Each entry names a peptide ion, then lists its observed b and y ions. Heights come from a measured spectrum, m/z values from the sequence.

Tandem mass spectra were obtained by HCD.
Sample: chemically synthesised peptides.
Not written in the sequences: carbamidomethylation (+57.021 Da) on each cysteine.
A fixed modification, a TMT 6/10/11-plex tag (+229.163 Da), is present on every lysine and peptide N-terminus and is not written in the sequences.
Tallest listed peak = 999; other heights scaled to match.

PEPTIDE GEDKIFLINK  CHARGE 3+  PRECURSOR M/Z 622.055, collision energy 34
287.192  40 <b1+>
376.276  230 <y1+>
416.234  120 <b2+>
444.763  300 <b4++>
490.319  549 <y2+>
501.305  589 <b5++>
531.261  709 <b3+>
574.839  869 <b6++>
603.403  539 <y3+>
631.381  969 <b7++>
667.452  999 <y7++>
687.924  370 <b8++>
716.487  250 <y4+>
724.966  100 <y8++>
744.945  190 <b9++>
863.555  210 <y5+>
888.519  20 <b4+>
976.639  40 <y6+>
1148.672  30 <b6+>
1261.756  20 <b7+>

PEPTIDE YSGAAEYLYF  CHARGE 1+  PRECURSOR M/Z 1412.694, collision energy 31
329.150  30 <y2+>
393.234  220 <b1+>
480.266  140 <b2+>
537.287  190 <b3+>
608.324  400 <b4+>
679.361  400 <b5+>
808.404  999 <b6+>
971.467  669 <b7+>
1084.551  310 <b8+>
1247.615  40 <b9+>

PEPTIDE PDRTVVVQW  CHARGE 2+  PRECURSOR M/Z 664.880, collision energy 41
205.097  351 <y1+>
333.156  54 <y2+>
350.203  486 <b4++>
399.737  702 <b5++>
442.250  661 <b2+>
449.271  999 <b6++>
498.806  459 <b7++>
562.835  257 <b8++>
598.351  135 <b3+>
699.399  122 <b4+>
731.409  81 <y6+>
798.467  648 <b5+>
887.510  324 <y7+>
897.536  932 <b6+>
996.604  391 <b7+>
1124.662  108 <b8+>

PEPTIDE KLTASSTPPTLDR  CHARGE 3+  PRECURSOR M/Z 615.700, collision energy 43
175.119  999 <y1+>
290.146  70 <y2+>
294.218  270 <b1++>
301.169  70 <y5++>
349.695  100 <y6++>
350.760  180 <b2++>
401.284  400 <b3++>
403.230  70 <y3+>
436.802  210 <b4++>
480.318  390 <b5++>
504.278  80 <y4+>
523.834  320 <b6++>
573.293  10 <y11++>
574.358  270 <b7++>
587.428  140 <b1+>
601.330  320 <y5+>
698.383  390 <y6+>
700.512  40 <b2+>
799.431  50 <y7+>
835.990  20 <b12++>
872.597  40 <b4+>
886.463  60 <y8+>
959.629  40 <b5+>
973.495  80 <y9+>
1044.532  70 <y10+>
1046.661  50 <b6+>
1145.580  70 <y11+>
1147.709  30 <b7+>
1258.664  60 <y12+>

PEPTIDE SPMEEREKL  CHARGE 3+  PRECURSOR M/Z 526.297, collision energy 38
132.102  30 <y1+>
317.202  350 <b1+>
387.755  250 <y4++>
414.255  20 <b2+>
452.277  999 <y5++>
480.245  90 <b6++>
489.360  200 <y2+>
516.798  10 <y6++>
544.766  40 <b7++>
545.295  280 <b3+>
582.318  20 <y7++>
618.402  180 <y3+>
630.845  330 <y8++>
674.338  599 <b4+>
803.381  70 <b5+>
1088.524  10 <b7+>

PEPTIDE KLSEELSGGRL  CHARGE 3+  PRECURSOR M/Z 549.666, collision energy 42
132.102  112 <y1+>
288.203  34 <y2+>
294.218  415 <b1++>
345.224  34 <y3+>
350.760  191 <b2++>
394.276  168 <b3++>
402.246  123 <y4+>
458.797  370 <b4++>
489.278  449 <y5+>
523.318  999 <b5++>
579.860  202 <b6++>
587.428  79 <b1+>
602.362  236 <y6+>
623.376  135 <b7++>
651.887  123 <b8++>
680.398  236 <b9++>
731.405  168 <y7+>
860.447  90 <y8+>
916.587  22 <b4+>
947.479  213 <y9+>
1045.629  34 <b5+>
1060.563  79 <y10+>

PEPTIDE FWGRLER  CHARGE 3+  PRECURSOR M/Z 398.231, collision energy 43
175.119  999 <y1+>
287.177  16 <y4++>
304.162  285 <y2+>
315.688  79 <y5++>
377.239  587 <b1+>
388.724  174 <b4++>
408.727  206 <y6++>
417.246  396 <y3+>
563.318  95 <b2+>
620.339  111 <b3+>
630.368  32 <y5+>
816.448  16 <y6+>

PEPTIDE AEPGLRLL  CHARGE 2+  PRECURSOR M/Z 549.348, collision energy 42
132.102  70 <y1+>
245.186  110 <y2+>
301.207  360 <b1+>
334.726  10 <y6++>
401.287  60 <y3+>
427.258  460 <b6++>
430.250  999 <b2+>
483.800  50 <b7++>
514.371  20 <y4+>
527.303  50 <b3+>
571.393  40 <y5+>
584.324  749 <b4+>
668.445  939 <y6+>
697.408  220 <b5+>
797.488  70 <y7+>